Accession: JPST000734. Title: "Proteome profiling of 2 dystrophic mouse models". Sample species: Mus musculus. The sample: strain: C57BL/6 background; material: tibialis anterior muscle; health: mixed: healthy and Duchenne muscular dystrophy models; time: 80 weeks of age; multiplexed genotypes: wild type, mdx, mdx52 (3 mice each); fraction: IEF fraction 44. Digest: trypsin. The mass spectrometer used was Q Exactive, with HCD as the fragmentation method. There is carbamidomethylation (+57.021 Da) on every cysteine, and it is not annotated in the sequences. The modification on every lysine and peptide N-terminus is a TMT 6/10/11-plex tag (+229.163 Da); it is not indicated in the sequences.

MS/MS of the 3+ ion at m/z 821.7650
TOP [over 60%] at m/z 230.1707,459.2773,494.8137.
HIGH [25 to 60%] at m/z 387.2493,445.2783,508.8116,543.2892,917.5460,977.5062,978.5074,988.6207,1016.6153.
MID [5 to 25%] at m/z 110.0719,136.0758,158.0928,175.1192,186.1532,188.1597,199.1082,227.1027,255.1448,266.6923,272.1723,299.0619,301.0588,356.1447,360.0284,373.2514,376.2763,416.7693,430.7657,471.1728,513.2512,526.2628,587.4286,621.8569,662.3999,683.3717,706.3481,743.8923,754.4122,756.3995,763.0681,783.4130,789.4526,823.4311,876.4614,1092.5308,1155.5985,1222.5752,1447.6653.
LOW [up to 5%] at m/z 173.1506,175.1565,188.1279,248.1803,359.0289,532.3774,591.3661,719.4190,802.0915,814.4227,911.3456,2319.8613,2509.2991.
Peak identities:
175.1192 → y1 +R
272.1723 → y2 +P
543.2892 → y5 +PSS
706.3481 → y6 +Y
876.4614 → y8 +GL
977.5062 → y9 +T
1092.5308 → y10 +D
1447.6653 → y13 +PEE
587.4286 → b1 +K
387.2493 → b3^2 +GE
430.7657 → b4^2 +S
917.5460 → b5 +G
459.2773 → b5^2
1016.6153 → b6 +V
508.8116 → b6^2
621.8569 → b8^2 +PE
743.8923 → b10^2 +ED
158.0928 → y1-NH3
255.1448 → y2-NH3
526.2628 → y5-NH3
814.4227 → b12-NH3^2
988.6207 → a6
199.1082 → int PE-CO
227.1027 → int PE
356.1447 → int PEE
471.1728 → int PEED
136.0758 → Imm-Y
230.1707 → tag ion
978.5074 → y9 13C
Plausible peptides:
  KGESGVPEEDTGLYPSSPR 0.99
PTMs: only the fixed ones | Chemical formula: C101[13C]8H173N25[15N]2O37 | Calculated mass: 2462.2695 Da | Precursor mass error: +1.5 ppm | Explained intensity: 63% | Cleavages seen: 13 of 18 | Protein's organism: Mus musculus | Order not shown by the fragments: G2-E3, P7-E8, G12-L13, P15-S17